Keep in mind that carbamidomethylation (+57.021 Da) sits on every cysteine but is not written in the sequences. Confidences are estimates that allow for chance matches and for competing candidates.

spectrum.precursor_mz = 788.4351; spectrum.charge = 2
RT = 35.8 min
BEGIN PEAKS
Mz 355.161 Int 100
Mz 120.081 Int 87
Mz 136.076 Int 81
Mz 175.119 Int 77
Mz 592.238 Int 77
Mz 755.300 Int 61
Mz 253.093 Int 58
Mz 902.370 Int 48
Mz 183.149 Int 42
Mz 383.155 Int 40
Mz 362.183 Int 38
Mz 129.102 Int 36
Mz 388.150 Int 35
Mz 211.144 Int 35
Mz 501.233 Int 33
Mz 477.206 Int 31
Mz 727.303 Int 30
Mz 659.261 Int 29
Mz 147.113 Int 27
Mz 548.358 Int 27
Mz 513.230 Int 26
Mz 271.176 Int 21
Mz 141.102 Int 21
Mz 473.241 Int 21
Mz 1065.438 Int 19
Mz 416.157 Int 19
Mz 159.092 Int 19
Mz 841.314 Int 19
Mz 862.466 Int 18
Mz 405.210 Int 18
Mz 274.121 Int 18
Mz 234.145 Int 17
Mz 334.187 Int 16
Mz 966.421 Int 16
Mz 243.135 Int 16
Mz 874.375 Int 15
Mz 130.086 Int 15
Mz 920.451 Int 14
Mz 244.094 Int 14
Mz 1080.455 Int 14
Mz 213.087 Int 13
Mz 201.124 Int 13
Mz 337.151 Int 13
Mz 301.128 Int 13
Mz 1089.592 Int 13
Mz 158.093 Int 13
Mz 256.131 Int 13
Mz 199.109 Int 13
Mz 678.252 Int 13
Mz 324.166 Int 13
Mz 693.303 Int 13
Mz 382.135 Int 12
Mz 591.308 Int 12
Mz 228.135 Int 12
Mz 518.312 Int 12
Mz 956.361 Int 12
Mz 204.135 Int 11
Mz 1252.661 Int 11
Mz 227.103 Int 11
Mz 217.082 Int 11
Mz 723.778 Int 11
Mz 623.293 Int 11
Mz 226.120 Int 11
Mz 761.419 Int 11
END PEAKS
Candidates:
- IPLYNLTGLSVSNGK | high
Modified residues: none
Formula: C71H118N18O22
Monoisotopic mass: 1574.8668 Da
Share of listed intensity explained: 20%
Organism: Homo sapiens
Specificity: one end was not made by the enzyme
Interpreted peaks: y1-H2O+ at 129.102, y1-NH3+ at 130.086, immonium Y at 136.076, y1+ at 147.113, a2+ at 183.149, y2+ at 204.135, b2+ at 211.144, y4+ at 405.210, y6+ at 591.308, y8+ at 761.419, y9+ at 862.466, y11+ at 1089.592, y12+ at 1252.661

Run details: This one is from Homo sapiens. Recorded for this sample: strain: MDA-MB-468; material: cell lysate; extract: anti-Flag immunopurification, on-bead digest. The protein sample was treated with trypsin for digestion. Spectra were recorded on Q Exactive Plus using HCD fragmentation.